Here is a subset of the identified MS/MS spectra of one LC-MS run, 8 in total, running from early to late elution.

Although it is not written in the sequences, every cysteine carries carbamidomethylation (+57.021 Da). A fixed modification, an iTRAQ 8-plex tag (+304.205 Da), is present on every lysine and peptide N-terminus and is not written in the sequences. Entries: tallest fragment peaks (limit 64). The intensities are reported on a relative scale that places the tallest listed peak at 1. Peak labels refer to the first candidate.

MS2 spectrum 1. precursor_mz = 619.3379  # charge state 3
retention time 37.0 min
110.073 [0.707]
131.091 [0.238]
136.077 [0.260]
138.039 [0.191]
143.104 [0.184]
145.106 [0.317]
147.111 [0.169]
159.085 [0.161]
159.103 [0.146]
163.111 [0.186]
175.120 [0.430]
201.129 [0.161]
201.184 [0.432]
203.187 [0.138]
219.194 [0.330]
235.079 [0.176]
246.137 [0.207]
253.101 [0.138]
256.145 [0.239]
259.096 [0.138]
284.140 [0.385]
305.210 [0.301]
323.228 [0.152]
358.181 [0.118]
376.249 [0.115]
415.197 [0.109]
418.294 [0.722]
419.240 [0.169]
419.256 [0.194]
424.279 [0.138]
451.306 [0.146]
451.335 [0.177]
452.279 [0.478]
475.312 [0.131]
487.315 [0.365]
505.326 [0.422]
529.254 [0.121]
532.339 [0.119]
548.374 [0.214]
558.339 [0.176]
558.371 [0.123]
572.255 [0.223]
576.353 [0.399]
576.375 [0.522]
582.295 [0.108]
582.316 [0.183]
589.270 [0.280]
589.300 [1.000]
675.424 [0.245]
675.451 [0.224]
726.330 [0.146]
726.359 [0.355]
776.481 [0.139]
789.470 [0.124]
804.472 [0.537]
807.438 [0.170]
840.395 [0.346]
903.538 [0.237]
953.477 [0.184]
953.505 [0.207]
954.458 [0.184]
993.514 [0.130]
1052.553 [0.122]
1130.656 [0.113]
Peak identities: 110.073 = immonium H; 175.120 = y1; 256.145 = internal PW-28; 284.140 = internal PW; 305.210 = cleaved tag; 418.294 = b1; 487.315 = b2-18; 505.326 = b2; 548.374 = a3; 572.255 = y4-17; 576.375 = b3; 582.295 = y9-18^2; 589.300 = y4; 675.424 = b4; 726.359 = y5; 776.481 = a5; 804.472 = b5; 840.395 = y6; 903.538 = b6; 953.477 = y7; 1052.553 = y8; 1130.656 = b8
Call: LSAVEVLNHPWMR
Est. probability: 0.99

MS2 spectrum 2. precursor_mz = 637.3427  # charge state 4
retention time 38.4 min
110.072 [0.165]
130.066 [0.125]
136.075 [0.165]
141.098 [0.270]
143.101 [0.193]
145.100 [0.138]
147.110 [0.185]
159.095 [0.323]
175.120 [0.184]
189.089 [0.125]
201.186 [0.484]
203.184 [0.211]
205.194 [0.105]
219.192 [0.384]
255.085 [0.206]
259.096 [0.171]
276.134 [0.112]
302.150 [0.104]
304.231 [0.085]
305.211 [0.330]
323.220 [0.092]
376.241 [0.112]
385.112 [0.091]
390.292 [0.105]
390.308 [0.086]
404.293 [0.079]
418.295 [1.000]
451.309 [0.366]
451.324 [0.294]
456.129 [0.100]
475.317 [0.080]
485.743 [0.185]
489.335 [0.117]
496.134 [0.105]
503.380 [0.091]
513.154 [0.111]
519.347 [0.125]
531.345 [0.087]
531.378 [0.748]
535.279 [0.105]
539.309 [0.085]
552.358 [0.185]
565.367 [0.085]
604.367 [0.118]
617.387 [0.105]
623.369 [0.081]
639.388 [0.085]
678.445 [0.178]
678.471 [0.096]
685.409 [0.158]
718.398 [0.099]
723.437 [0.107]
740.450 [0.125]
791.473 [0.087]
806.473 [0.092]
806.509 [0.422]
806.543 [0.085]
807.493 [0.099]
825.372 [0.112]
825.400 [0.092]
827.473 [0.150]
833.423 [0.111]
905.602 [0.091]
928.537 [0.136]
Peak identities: 305.211 = cleaved tag; 390.308 = a1; 418.295 = b1; 451.324 = y1; 503.380 = a2; 531.378 = b2; 552.358 = y2; 639.388 = y3; 678.445 = b3; 740.450 = y4; 806.509 = b4; 827.473 = y5; 928.537 = y6
Call: LIFQVIENNDGATSTSTK
Est. probability: 0.99

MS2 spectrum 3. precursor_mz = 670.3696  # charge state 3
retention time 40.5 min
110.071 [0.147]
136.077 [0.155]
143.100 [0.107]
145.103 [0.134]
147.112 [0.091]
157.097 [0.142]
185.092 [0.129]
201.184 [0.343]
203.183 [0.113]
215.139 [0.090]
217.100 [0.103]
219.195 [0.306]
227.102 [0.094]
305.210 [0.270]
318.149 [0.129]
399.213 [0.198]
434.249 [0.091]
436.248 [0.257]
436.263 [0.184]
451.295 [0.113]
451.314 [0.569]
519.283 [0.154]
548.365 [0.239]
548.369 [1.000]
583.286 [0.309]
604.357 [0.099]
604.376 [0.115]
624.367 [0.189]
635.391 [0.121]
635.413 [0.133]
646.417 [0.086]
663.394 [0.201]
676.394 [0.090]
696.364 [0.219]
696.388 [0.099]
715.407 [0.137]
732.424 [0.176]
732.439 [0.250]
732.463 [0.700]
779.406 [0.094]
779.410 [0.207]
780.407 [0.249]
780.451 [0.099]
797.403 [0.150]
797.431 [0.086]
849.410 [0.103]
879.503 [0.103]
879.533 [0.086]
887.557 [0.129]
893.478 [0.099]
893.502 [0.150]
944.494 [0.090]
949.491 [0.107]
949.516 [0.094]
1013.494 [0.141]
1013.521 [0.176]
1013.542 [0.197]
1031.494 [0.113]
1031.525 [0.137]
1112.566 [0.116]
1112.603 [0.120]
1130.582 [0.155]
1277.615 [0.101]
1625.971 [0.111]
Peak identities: 305.210 = cleaved tag; 436.248 = b1; 451.314 = y1; 548.369 = y2; 583.286 = b2; 635.413 = y3; 696.364 = b3; 732.463 = y4; 779.410 = b4-18; 797.431 = b4; 879.533 = y5; 944.494 = b5; 1013.521 = b6-18; 1031.525 = b6; 1112.566 = b7-18; 1130.582 = b7
Call: MM(ox)LTFSVFPSPK
Est. probability: 0.95

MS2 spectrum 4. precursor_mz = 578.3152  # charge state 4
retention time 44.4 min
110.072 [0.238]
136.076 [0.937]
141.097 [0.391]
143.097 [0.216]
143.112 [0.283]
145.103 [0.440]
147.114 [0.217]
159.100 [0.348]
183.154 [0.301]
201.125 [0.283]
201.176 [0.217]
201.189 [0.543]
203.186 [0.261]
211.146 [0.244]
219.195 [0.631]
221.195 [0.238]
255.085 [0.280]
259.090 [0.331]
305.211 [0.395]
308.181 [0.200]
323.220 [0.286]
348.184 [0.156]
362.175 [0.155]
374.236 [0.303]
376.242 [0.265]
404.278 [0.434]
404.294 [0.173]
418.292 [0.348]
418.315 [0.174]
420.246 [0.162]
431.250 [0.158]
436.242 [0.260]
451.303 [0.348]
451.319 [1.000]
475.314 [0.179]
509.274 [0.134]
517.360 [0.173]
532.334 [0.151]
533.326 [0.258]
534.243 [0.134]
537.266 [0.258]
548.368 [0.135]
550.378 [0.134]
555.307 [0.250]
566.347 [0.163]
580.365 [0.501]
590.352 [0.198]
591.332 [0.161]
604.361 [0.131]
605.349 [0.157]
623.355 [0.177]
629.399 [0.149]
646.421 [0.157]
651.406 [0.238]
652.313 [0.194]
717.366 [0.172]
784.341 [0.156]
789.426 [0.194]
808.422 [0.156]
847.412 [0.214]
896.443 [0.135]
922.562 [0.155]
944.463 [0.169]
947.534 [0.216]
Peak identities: 136.076 = immonium Y; 305.211 = cleaved tag; 323.220 = y3^2; 418.292 = b1; 451.319 = y1; 533.326 = b2; 548.368 = y2; 591.332 = y7^2; 717.366 = y10-17^2
Call: IDITLPDGYPFEPPK
Est. probability: 0.90

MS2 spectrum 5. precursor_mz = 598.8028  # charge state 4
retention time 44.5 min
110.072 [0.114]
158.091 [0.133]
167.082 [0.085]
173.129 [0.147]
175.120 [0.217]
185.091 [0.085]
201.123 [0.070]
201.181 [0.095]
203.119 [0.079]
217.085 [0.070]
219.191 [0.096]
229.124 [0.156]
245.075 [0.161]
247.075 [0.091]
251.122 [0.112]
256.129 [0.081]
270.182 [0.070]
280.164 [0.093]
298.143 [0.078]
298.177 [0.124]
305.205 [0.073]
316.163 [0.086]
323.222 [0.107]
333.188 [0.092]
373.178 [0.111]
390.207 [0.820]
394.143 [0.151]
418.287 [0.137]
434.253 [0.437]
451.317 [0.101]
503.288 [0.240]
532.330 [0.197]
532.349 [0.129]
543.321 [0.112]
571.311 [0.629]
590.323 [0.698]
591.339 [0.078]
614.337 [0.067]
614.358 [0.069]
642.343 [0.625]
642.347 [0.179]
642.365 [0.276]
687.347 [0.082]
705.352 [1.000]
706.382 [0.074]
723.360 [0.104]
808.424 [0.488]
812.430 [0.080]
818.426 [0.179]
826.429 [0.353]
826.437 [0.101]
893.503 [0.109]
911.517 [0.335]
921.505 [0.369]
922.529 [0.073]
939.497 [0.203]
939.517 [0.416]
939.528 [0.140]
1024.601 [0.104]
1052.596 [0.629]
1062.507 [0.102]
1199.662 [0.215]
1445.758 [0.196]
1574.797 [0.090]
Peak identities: 110.072 = immonium H; 158.091 = y1-17; 167.082 = internal PS-18; 173.129 = internal SI-28; 175.120 = y1; 185.091 = internal PS; 201.123 = internal SI; 245.075 = internal DE; 247.075 = internal MD; 256.129 = internal APS; 280.164 = internal PSI-18; 298.177 = internal PSI; 316.163 = y3-17; 333.188 = y3; 373.178 = y4-17; 390.207 = y4; 394.143 = internal FMD; 434.253 = b1; 503.288 = y5; 543.321 = a2; 571.311 = b2; 590.323 = y6; 591.339 = b8-18^2; 614.358 = a3; 642.347 = b3; 687.347 = y7-18; 705.352 = y7; 723.360 = b10^2; 808.424 = b5-18; 818.426 = y8; 826.437 = b5; 911.517 = a6; 921.505 = b6-18; 939.517 = b6; 1024.601 = a7; 1052.596 = b7; 1062.507 = y10; 1199.662 = b8; 1445.758 = b10; 1574.797 = b11
Call: EHAPSIIFMDEIDSIGSAR
Est. probability: 0.99

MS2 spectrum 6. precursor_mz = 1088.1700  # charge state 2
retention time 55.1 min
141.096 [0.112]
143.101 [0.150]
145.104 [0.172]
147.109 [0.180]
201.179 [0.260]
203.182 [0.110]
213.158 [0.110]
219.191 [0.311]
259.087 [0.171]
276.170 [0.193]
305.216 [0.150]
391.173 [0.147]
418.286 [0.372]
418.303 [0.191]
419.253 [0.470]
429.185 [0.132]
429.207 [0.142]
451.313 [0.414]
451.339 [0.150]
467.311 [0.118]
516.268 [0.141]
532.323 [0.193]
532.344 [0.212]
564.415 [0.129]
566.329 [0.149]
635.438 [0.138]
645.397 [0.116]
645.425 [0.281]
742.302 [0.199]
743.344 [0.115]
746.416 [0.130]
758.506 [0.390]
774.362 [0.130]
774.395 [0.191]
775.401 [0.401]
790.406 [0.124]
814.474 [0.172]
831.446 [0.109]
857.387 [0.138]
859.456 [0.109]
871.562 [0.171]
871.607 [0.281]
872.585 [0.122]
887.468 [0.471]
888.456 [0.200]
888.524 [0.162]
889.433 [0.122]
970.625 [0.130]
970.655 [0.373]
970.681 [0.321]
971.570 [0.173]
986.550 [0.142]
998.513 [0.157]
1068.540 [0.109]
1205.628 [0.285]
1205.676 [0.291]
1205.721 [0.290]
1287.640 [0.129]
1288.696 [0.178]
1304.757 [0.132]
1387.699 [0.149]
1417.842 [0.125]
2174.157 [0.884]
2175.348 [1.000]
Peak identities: 418.303 = b1; 451.313 = y1; 532.344 = b2; 635.438 = y3; 645.425 = b3; 758.506 = b4; 871.607 = b5; 970.655 = b6; 1205.676 = y8; 1304.757 = y9; 1417.842 = y10; 2175.348 = precursor
Call: LNLLLVPACELAIK
Est. probability: 0.99

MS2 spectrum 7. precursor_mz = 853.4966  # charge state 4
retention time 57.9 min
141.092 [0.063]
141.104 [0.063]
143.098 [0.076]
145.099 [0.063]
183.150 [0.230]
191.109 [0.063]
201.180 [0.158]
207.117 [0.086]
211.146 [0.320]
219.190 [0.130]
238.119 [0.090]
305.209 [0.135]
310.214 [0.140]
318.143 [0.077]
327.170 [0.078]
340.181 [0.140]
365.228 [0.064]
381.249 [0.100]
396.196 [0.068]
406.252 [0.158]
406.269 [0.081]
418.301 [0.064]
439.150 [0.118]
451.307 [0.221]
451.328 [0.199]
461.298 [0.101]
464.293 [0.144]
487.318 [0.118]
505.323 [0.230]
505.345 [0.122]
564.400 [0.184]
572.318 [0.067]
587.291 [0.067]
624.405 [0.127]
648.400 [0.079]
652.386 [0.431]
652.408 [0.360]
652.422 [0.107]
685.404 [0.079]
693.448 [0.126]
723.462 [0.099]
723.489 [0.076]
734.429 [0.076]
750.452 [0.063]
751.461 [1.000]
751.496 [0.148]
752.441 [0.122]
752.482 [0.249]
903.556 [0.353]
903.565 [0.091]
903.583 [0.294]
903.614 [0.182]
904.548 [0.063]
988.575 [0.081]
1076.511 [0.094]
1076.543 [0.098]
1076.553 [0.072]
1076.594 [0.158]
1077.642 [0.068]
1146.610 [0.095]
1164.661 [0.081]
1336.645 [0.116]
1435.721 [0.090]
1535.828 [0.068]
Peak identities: 305.209 = cleaved tag; 381.249 = internal APLV; 406.252 = b1; 487.318 = b2-18; 505.323 = b2; 564.400 = y2; 624.405 = a3; 652.386 = b3; 693.448 = y3; 751.461 = b4; 903.583 = y5; 988.575 = b7-18; 1077.642 = b8; 1164.661 = b9
Call: TVFVPTGASFTSETIAPLVATLPLEIK
Est. probability: 0.90

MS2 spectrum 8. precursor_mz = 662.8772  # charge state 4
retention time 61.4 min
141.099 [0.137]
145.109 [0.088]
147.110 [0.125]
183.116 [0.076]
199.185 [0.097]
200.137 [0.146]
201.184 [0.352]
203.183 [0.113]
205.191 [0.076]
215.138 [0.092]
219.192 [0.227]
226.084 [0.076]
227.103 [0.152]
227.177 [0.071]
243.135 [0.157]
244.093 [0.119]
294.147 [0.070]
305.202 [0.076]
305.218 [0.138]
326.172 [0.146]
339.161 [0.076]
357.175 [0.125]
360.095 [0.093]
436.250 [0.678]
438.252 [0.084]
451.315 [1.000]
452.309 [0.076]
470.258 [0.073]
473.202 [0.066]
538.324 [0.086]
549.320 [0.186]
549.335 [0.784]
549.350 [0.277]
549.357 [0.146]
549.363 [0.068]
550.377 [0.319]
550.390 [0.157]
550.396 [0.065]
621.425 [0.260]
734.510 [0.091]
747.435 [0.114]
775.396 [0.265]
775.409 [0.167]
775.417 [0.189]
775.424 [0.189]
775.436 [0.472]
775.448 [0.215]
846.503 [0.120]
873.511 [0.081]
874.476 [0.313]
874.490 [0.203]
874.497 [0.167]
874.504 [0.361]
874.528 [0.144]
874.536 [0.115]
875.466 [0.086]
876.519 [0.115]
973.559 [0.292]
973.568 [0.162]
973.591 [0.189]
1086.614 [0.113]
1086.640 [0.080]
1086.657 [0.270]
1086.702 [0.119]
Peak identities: 326.172 = internal PEV; 357.175 = internal LEN; 436.250 = b1; 451.315 = y1; 538.324 = internal PEVVL; 549.335 = b2; 550.390 = y2; 621.425 = y3; 734.510 = y4; 747.435 = a4; 775.436 = b4; 846.503 = a5; 874.504 = b5; 973.568 = b6; 1086.657 = b7
Call: MLPEVVLLENIEDDLAVK
Est. probability: 0.99

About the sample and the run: Organism: Arachis hypogaea. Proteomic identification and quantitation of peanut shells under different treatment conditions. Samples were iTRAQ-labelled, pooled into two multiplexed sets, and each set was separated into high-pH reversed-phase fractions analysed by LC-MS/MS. The sample: run type: fraction series; material: shell; extract: high-pH reversed-phase peptide fraction; itraq channels: mixed treatment conditions. Enzyme: trypsin. Data acquired on TripleTOF 5600.